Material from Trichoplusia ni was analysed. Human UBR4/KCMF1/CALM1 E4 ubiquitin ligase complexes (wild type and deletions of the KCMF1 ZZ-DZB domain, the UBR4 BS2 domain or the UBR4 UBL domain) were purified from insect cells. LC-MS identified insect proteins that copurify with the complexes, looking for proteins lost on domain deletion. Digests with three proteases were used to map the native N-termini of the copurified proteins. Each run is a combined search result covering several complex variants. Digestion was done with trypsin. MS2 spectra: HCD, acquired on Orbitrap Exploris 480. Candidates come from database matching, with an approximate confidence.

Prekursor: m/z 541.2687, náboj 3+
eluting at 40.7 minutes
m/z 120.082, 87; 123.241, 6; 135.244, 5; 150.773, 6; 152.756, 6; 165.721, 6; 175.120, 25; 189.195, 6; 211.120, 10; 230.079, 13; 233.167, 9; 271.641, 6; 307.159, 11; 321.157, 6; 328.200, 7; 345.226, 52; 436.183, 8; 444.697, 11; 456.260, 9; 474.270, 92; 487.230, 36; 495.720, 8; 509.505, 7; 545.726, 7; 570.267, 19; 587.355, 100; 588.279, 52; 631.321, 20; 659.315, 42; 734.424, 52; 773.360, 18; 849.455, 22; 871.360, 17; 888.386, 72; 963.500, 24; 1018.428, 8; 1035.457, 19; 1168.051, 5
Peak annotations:
y1 +R 175.12
y3 +GL 345.23
y4 +E 474.27
y5 +I 587.36
y6 +F 734.42
y7 +D 849.46
y8 +N 963.50
b5 487.23
b6 +T 588.28
b7 +A 659.32
b8 +N 773.36
b9 +D 888.39
b9^2 444.70
b10 +F 1035.46
y3-NH3 328.20
y4-H2O 456.26
b2-NH3 211.12
b6-H2O 570.27
b7-H2O^2 321.16
b9-NH3 871.36
b9-NH3^2 436.18
b10-NH3 1018.43
a7 631.32
int ND 230.08
Imm-F 120.08
Sequences that fit:
- ARSGDTANDFIEGLR - almost certain
Formula: C67H108N22O25; Theoretical neutral mass: 1620.7856 Da; Precursor error: -0.8 ppm; Share of listed intensity explained: 90%; Backbone bonds with an ion: 9 of 14; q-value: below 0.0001; Organism: Trichoplusia ni; Observed mass: 1620.784 Da; Residues the ladder does not order: A1-D5, G13-L14